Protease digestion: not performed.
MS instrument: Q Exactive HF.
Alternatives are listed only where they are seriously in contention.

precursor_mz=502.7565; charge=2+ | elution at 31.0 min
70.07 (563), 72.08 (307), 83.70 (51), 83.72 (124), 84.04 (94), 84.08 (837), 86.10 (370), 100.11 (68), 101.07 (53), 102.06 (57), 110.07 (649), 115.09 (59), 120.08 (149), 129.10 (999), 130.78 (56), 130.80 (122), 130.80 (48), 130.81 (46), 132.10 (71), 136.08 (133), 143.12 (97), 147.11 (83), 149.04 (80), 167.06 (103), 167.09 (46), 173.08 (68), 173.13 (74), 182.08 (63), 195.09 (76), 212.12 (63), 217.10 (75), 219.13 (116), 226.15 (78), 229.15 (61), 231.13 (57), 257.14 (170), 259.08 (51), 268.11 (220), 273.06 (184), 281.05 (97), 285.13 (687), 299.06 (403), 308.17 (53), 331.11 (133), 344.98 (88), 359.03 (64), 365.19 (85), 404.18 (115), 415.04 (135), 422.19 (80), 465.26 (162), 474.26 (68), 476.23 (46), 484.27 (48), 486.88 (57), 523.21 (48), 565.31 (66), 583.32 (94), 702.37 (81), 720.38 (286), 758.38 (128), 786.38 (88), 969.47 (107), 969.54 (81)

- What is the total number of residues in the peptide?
  9 residues long.

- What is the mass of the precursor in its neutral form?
  1003.498 Da, the result of (m/z minus 1.00728) times 2.

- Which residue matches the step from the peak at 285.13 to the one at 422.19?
  Spacing 137.06 -> histidine (H), residue mass 137.06.

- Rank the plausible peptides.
  FHHGLGHSL (confidence 0.99)

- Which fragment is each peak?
  86.10 is imm(L/I), 110.07 is imm(H), 120.08 is imm(F), 132.10 is y1, 219.13 is y2, 257.14 is a2, 285.13 is b2, 308.17 is internal HGL, 365.19 is internal HGLG, 404.18 is b3-H2O, 422.19 is b3, 565.31 is y6-H2O, 583.32 is y6, 702.37 is y7-H2O, 720.38 is y7, 758.38 is a7, 786.38 is b7

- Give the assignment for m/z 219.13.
  The peak at m/z 219.13 belongs to y2, i.e. the last 2 residues (SL), charge 1+.

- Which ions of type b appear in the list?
  b2, b3 and b7.

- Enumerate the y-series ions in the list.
  y1, y2, y6 and y7.

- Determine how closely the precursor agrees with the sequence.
  The error is -0.3 ppm relative to the theoretical m/z of 502.7567.